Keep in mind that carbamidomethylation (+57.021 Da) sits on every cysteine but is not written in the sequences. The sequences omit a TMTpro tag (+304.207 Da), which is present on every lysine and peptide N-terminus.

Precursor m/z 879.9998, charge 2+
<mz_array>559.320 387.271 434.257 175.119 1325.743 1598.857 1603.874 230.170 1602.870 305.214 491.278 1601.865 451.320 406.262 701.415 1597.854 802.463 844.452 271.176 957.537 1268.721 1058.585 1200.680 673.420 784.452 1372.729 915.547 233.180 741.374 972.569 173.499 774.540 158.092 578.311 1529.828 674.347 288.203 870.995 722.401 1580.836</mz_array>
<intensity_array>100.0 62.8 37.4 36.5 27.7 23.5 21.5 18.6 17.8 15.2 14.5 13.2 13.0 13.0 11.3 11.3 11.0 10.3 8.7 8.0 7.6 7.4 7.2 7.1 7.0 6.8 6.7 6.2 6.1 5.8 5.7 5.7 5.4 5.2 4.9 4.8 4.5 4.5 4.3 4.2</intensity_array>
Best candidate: EGPLTLGLDGDVLR, 0.99
PTMs: only the fixed ones
Chemical formula: C71[13C]7H132N18[15N]2O25
Monoisotopic mass: 1757.9848 Da
Cleavages seen: 11 of 13
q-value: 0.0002
From protein: Proton-associated sugar transporter A (Slc45a1, Q8K4S3)
Taxon: Rattus norvegicus
Ions assigned:
mz,ion
158.092,y1-NH3
175.119,y1
271.176,y2-NH3
288.203,y2
305.214,whole tag
387.271,y3
406.262,a1
434.257,b1
491.278,b2
559.320,y5
673.420,a4
674.347,y6
701.415,b4
784.452,b5-H2O
802.463,b5
844.452,y8
870.995,prec-H2O²⁺
915.547,b6
957.537,y9
972.569,b7
1058.585,y10
1200.680,b9
1268.721,y12
1325.743,y13
1372.729,b11

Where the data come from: Biological source: Rattus norvegicus. Sample details: material: whole brain. Digest: trypsin. Instrument and fragmentation method: Orbitrap Fusion, HCD.